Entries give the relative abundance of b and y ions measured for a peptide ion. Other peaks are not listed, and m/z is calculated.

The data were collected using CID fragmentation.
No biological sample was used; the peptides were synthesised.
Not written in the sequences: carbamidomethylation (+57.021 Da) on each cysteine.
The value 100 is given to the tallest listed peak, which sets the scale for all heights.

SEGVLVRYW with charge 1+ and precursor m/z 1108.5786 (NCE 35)
1021.547 [1.0%][y8] 904.489 [12.0%][b8]
892.504 [100.0%][y7] 835.482 [1.0%][y6]
741.425 [28.0%][b7] 736.414 [2.0%][y5]
623.330 [2.0%][y4] 585.324 [2.0%][b6]
524.262 [3.0%][y3] 486.256 [3.0%][b5]
373.172 [2.0%][b4] 368.160 [1.0%][y2]

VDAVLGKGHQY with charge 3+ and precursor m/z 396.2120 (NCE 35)
689.337 [2.0%][y6] 544.280 [100.0%][y10 2+]
503.277 [2.0%][b10 2+] 486.767 [91.0%][y9 2+]
451.248 [4.0%][y8 2+] 439.248 [4.0%][b9 2+]
401.714 [4.0%][y7 2+] 345.172 [1.0%][y6 2+]
342.208 [1.0%][b7 2+] 310.140 [2.0%][y2]
286.140 [2.0%][b3] 215.103 [12.0%][b2]

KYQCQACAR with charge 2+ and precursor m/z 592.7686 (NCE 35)
1056.435 [77.9%][y8] 1010.418 [7.4%][b8]
939.381 [4.4%][b7] 893.372 [63.2%][y7]
779.350 [5.9%][b6] 765.313 [75.0%][y6]
708.313 [8.8%][b5] 605.282 [20.6%][y5]
580.255 [100.0%][b4] 528.721 [36.8%][y8 2+]
505.713 [26.5%][b8 2+] 477.224 [45.6%][y4]
470.194 [5.9%][b7 2+] 447.189 [5.9%][y7 2+]
420.224 [13.2%][b3] 406.187 [30.9%][y3]
383.160 [5.9%][y6 2+] 303.145 [1.5%][y5 2+]
292.166 [10.3%][b2] 246.156 [14.7%][y2]
175.119 [13.2%][y1]

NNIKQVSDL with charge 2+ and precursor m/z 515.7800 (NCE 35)
916.510 [2.0%][y8] 899.458 [32.0%][b8]
802.467 [42.0%][y7] 784.431 [48.0%][b7]
697.399 [58.0%][b6] 689.383 [100.0%][y6]
598.331 [6.0%][b5] 561.288 [9.0%][y5]
470.272 [11.0%][b4] 458.759 [18.0%][y8 2+]
450.233 [86.0%][b8 2+] 433.229 [11.0%][y4]
401.737 [15.0%][y7 2+] 392.719 [7.0%][b7 2+]
349.203 [3.0%][b6 2+] 345.195 [2.0%][y6 2+]
342.177 [51.0%][b3] 334.161 [30.0%][y3]
299.669 [8.0%][b5 2+] 247.129 [21.0%][y2]
229.093 [36.0%][b2]

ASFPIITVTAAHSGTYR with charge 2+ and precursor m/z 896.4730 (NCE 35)
1617.827 [3.0%][b16] 1486.801 [10.0%][y14]
1389.749 [5.0%][y13] 1353.716 [2.0%][b14]
1296.695 [5.0%][b13] 1276.664 [21.0%][y12]
1209.663 [13.0%][b12] 1163.580 [72.0%][y11]
1072.604 [2.0%][b11] 1062.533 [28.0%][y10]
1001.567 [2.0%][b10] 963.464 [67.0%][y9]
930.529 [1.0%][b9] 862.417 [26.0%][y8]
860.954 [2.0%][y16 2+] 829.482 [3.0%][b8]
817.438 [26.0%][y15 2+] 791.379 [33.0%][y7]
743.904 [100.0%][y14 2+] 730.413 [2.0%][b7]
720.342 [28.0%][y6] 638.836 [7.0%][y12 2+]
629.366 [5.0%][b6] 583.283 [19.0%][y5]
582.294 [2.0%][y11 2+] 516.282 [3.0%][b5]
496.251 [6.0%][y4] 439.230 [2.0%][y3]
403.198 [1.0%][b4]

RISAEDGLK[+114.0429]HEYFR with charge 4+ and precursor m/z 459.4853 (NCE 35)
842.437 [1.0%][b8] 783.371 [1.0%][y12 2+]
751.352 [4.0%][y5] 739.855 [3.0%][y11 2+]
729.353 [14.0%][b7] 704.336 [11.0%][y10 2+]
672.331 [20.0%][b6] 639.815 [87.0%][y9 2+]
614.293 [16.0%][y4] 611.320 [19.0%][b10 2+]
582.301 [98.0%][y8 2+] 560.278 [3.0%][y13 3+]
557.304 [50.0%][b5] 553.791 [26.0%][y7 2+]
542.791 [1.0%][b9 2+] 522.583 [3.0%][y12 3+]
505.251 [2.0%][b12 3+] 497.249 [62.0%][y6 2+]
493.572 [16.0%][y11 3+] 485.251 [13.0%][y3]
469.893 [1.0%][y10 3+] 450.897 [99.0%][b11 3+]
428.262 [85.0%][b4] 426.879 [100.0%][y9 3+]
421.722 [31.0%][b8 2+] 407.883 [16.0%][b10 3+]
388.537 [76.0%][y8 3+] 376.180 [12.0%][y5 2+]
369.530 [15.0%][y7 3+] 365.180 [4.0%][b7 2+]
357.224 [19.0%][b3] 336.669 [4.0%][b6 2+]
331.835 [2.0%][y6 3+] 322.187 [10.0%][y2]
307.650 [2.0%][y4 2+] 279.156 [9.0%][b5 2+]
270.192 [12.0%][b2] 251.122 [3.0%][y5 3+]
243.129 [5.0%][y3 2+] 214.634 [1.0%][b4 2+]
175.119 [9.0%][y1] 135.600 [1.0%][b2 2+]

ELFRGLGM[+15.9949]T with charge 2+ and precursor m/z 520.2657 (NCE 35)
920.466 [6.8%][b8] 797.397 [25.0%][y7]
773.430 [6.8%][b7] 716.409 [29.5%][b6]
650.329 [15.9%][y6] 546.303 [6.8%][b4]
494.228 [15.9%][y5] 460.737 [100.0%][b8 2+]
437.206 [4.5%][y4] 399.202 [4.5%][y7 2+]
390.202 [4.5%][b3] 325.668 [2.3%][y6 2+]
324.122 [29.5%][y3] 267.101 [6.8%][y2]
243.134 [6.8%][b2]

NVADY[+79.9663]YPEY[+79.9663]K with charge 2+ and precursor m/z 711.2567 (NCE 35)
1275.401 [6.0%][b9] 1208.395 [100.0%][y8]
1137.358 [42.0%][y7] 1032.371 [7.0%][b8]
1022.331 [19.0%][y6] 903.328 [3.0%][b7]
806.276 [15.0%][b6] 779.301 [32.0%][y5]
654.235 [17.0%][y9 2+] 643.212 [24.0%][b5]
616.238 [29.0%][y4] 604.701 [33.0%][y8 2+]
569.182 [5.0%][y7 2+] 519.185 [4.0%][y3]
400.183 [4.0%][b4] 390.142 [6.0%][y2]
285.156 [9.0%][b3] 214.119 [8.0%][b2]

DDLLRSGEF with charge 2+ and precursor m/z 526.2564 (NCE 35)
886.427 [100.0%][b8] 821.452 [23.0%][y7]
757.384 [12.0%][b7] 708.367 [71.0%][y6]
700.362 [9.0%][b6] 613.330 [59.0%][b5]
595.283 [85.0%][y5] 468.743 [2.0%][y8 2+]
457.229 [30.0%][b4] 443.717 [20.0%][b8 2+]
439.182 [39.0%][y4] 411.229 [32.0%][y7 2+]
352.150 [3.0%][y3] 344.145 [47.0%][b3]
295.129 [4.0%][y2] 231.061 [12.0%][b2]
166.086 [25.0%][y1]

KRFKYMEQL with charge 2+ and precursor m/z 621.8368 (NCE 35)
1114.571 [2.0%][y8] 983.513 [45.0%][b7]
958.470 [8.0%][y7] 854.471 [29.0%][b6]
811.402 [4.0%][y6] 723.430 [15.0%][b5]
683.307 [5.0%][y5] 560.367 [26.0%][b4]
557.789 [15.0%][y8 2+] 556.289 [100.0%][b8 2+]
520.244 [4.0%][y4] 492.260 [21.0%][b7 2+]
432.272 [2.0%][b3] 427.739 [6.0%][b6 2+]
389.203 [6.0%][y3] 285.203 [5.0%][b2]
260.160 [8.0%][y2]

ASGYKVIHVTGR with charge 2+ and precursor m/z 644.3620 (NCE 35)
1129.648 [2.0%][y10] 1113.605 [3.0%][b11]
1072.626 [2.0%][y9] 1056.584 [4.0%][b10]
955.536 [13.0%][b9] 909.563 [28.0%][y8]
856.468 [12.0%][b8] 781.468 [90.0%][y7]
719.409 [22.0%][b7] 682.399 [100.0%][y6]
608.844 [11.0%][y11 2+] 606.325 [31.0%][b6]
569.315 [70.0%][y5] 565.327 [25.0%][y10 2+]
557.306 [3.0%][b11 2+] 536.817 [11.0%][y9 2+]
528.795 [2.0%][b10 2+] 507.256 [9.0%][b5]
478.272 [3.0%][b9 2+] 455.285 [19.0%][y8 2+]
432.257 [21.0%][y4] 391.238 [2.0%][y7 2+]
379.161 [8.0%][b4] 341.703 [2.0%][y6 2+]
333.188 [17.0%][y3] 232.140 [3.0%][y2]

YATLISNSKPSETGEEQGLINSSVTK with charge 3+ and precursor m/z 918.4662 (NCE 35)
1707.807 [4.0%][b16] 1591.781 [2.7%][y15]
1578.765 [2.7%][b15] 1449.722 [2.7%][b14]
1392.701 [6.7%][b13] 1361.691 [1.3%][y13]
1304.669 [54.7%][y12] 1295.664 [6.7%][y25 2+]
1291.653 [13.3%][b12] 1260.145 [2.7%][y24 2+]
1253.619 [4.0%][b24 2+] 1175.627 [2.7%][y11]
1162.610 [13.3%][b11] 1153.079 [8.0%][y22 2+]
1053.021 [12.0%][y20 2+] 1046.584 [9.3%][y10]
996.000 [26.7%][y19 2+] 978.525 [64.0%][b9]
946.947 [2.7%][b18 2+] 918.525 [1.3%][y9]
888.437 [76.0%][y17 2+] 861.504 [28.0%][y8]
854.407 [38.7%][b16 2+] 850.430 [14.7%][b8]
796.394 [2.7%][y15 2+] 789.886 [22.7%][b15 2+]
763.398 [13.3%][b7] 748.420 [92.0%][y7]
731.873 [16.0%][y14 2+] 696.854 [6.7%][b13 2+]
652.838 [4.0%][y12 2+] 649.356 [9.3%][b6]
646.330 [2.7%][b12 2+] 635.336 [100.0%][y6]
588.317 [1.3%][y11 2+] 562.324 [20.0%][b5]
523.796 [2.7%][y10 2+] 521.293 [28.0%][y5]
449.239 [9.3%][b4] 434.261 [9.3%][y4]
431.256 [12.0%][y8 2+] 347.229 [8.0%][y3]
336.155 [8.0%][b3] 318.172 [6.7%][y6 2+]

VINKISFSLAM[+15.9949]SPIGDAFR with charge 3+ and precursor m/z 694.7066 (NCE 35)
1307.703 [12.1%][b12] 1220.671 [12.1%][b11]
1080.514 [9.1%][y10] 1073.635 [24.2%][b10]
1009.477 [27.3%][y9] 1002.598 [24.2%][b9]
992.022 [18.2%][y18 2+] 954.500 [18.2%][b18 2+]
935.480 [30.3%][y17 2+] 889.514 [15.1%][b8]
880.966 [15.1%][b17 2+] 878.459 [3.0%][y16 2+]
862.442 [60.6%][y8] 845.448 [15.1%][b16 2+]
814.411 [24.2%][y15 2+] 802.482 [72.7%][b7]
787.934 [6.1%][b15 2+] 775.410 [100.0%][y7]
759.423 [18.2%][b14 2+] 757.869 [69.7%][y14 2+]
714.353 [87.9%][y13 2+] 702.881 [3.0%][b13 2+]
678.357 [18.2%][y6] 655.414 [27.3%][b6]
654.355 [54.5%][b12 2+] 640.819 [87.9%][y12 2+]
610.839 [51.5%][b11 2+] 597.303 [21.2%][y11 2+]
568.382 [24.2%][b5] 565.273 [54.5%][y5]
540.761 [21.2%][y10 2+] 537.321 [33.3%][b10 2+]
508.251 [12.1%][y4] 505.242 [24.2%][y9 2+]
501.803 [9.1%][b9 2+] 455.298 [27.3%][b4]
431.725 [18.2%][y8 2+] 393.224 [15.1%][y3]
388.208 [33.3%][y7 2+] 322.187 [9.1%][y2]